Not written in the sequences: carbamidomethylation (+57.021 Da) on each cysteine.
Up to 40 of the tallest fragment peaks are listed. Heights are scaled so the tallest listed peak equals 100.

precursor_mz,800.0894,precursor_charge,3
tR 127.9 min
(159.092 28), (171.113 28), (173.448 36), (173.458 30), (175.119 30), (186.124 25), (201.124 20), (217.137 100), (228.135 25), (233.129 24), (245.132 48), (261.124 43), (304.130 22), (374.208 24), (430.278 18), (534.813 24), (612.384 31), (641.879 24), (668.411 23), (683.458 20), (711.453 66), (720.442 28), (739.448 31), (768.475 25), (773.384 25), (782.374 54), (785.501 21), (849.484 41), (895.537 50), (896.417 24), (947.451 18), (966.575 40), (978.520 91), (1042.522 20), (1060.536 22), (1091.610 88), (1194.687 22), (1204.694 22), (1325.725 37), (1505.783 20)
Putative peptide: AVSFSIPYIFFEGGHSVIVNSK
Chance of being right: 0.45
Could also be: n/a
Ion assignments: 171.113 b2; 978.520 b9

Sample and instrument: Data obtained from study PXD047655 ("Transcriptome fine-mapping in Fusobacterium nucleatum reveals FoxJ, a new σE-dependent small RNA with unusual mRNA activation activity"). The sample comes from Fusobacterium nucleatum subsp. nucleatum ATCC 23726. Recorded for this sample: strain: ATCC 23726; material: cells; genome: NZ_CP028109.1. Peptides were generated by digestion with trypsin. Mass spectrometer Orbitrap Fusion, fragmentation HCD.